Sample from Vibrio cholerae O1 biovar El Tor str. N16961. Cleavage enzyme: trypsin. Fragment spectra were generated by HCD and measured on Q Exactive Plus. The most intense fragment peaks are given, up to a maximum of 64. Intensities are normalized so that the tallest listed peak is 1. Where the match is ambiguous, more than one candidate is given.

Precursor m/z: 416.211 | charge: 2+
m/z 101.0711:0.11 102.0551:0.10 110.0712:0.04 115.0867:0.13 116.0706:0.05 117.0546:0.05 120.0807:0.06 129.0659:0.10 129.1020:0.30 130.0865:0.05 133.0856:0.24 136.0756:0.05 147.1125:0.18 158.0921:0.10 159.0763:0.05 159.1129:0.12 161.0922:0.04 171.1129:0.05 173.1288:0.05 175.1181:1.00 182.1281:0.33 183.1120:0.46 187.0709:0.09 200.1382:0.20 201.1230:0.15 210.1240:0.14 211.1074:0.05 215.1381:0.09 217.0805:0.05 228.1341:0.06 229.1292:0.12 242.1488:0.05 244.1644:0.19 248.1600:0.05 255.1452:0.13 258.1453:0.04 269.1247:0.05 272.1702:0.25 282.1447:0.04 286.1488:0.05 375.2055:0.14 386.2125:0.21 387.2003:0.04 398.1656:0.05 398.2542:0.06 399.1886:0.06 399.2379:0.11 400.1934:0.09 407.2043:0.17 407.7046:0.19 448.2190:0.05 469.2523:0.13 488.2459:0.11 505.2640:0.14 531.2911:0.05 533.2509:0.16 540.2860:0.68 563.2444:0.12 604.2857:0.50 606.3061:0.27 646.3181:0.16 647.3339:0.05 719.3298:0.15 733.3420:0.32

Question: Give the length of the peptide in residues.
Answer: Length: 7 residues.

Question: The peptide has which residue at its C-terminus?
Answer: That is arginine (R).

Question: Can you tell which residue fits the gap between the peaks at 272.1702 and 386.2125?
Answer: Gap 114.0423: asparagine (N), residue mass 114.0429.

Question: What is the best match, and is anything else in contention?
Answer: QVAM[Oxidation]NPR
Posterior probability: 99%

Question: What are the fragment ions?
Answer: 175.1181 y1, 272.1702 y2, 386.2125 y3, 533.2509 y4, 604.2857 y5, 228.1341 b2, 158.0921 y1-NH3, 255.1452 y2-NH3, 469.2523 y4-CH4SO, 540.2860 y5-CH4SO, 210.1240 b2-H2O, 211.1074 b2-NH3, 282.1447 b3-NH3, 101.0711 a1, 200.1382 a2, 407.2043 precursor-H2O++

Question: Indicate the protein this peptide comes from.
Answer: DamX-related protein (VC_A0573, Q9KM16), residues 97 to 103.